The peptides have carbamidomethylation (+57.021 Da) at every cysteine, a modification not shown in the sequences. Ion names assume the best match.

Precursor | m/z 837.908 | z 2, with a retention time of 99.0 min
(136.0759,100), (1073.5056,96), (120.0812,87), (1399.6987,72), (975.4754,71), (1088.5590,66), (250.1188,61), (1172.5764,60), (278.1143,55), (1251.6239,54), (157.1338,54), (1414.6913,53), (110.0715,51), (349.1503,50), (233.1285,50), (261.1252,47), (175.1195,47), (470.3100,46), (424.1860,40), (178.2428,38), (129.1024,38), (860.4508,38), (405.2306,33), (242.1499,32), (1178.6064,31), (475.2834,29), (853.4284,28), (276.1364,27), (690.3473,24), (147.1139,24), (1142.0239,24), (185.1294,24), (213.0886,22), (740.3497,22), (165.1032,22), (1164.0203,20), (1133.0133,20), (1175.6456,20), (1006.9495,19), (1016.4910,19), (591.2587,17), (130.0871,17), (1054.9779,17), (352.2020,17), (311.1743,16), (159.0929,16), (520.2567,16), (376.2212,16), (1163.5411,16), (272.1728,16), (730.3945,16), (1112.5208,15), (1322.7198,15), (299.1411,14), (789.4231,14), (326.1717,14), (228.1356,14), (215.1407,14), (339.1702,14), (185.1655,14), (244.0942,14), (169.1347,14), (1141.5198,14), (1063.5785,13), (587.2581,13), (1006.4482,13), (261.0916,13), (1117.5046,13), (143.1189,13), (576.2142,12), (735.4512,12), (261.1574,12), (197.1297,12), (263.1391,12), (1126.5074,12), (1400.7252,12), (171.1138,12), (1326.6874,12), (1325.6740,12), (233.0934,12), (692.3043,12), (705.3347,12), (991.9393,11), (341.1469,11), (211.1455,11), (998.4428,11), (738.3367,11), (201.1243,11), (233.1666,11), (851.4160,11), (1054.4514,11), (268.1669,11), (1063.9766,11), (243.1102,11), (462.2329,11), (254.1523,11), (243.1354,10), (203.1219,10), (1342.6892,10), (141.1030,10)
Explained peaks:
ion	m/z
y1	175.1195
y4	462.2329
y6	690.3473
y7	789.4231
y8	860.4508
y9	975.4754
y10	1088.5590
y11	1251.6239
y12	1414.6913
b2	261.1252
b3	424.1860
b4	587.2581
b2-H2O	243.1102
a2	233.1285
immonium Y	136.0759
Interpretation: YPYYIDAVVEEASR (firm, 99%)
Modifications: none
Explained intensity: 26%
Backbone bonds with an ion: 9 of 13
Order not fixed by the main ion series: Y1-P2, V9-E10, E11-S13
Apparently also in the isolation window: FQGGLVGYLGYDMVR, charge 2, m/z 837.92; its peaks: b2 276.1364, y3 405.2306, y4 520.2567, y7 853.4284, y8 1016.4910, y10 1172.5764, y12 1342.6892

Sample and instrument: Sample source (organism): Moorella thermoacetica ATCC 39073. The sample: strain: ATCC 39073. The digest was prepared with trypsin. For these measurements the instrument was Orbitrap Fusion Lumos and fragmentation was done by HCD.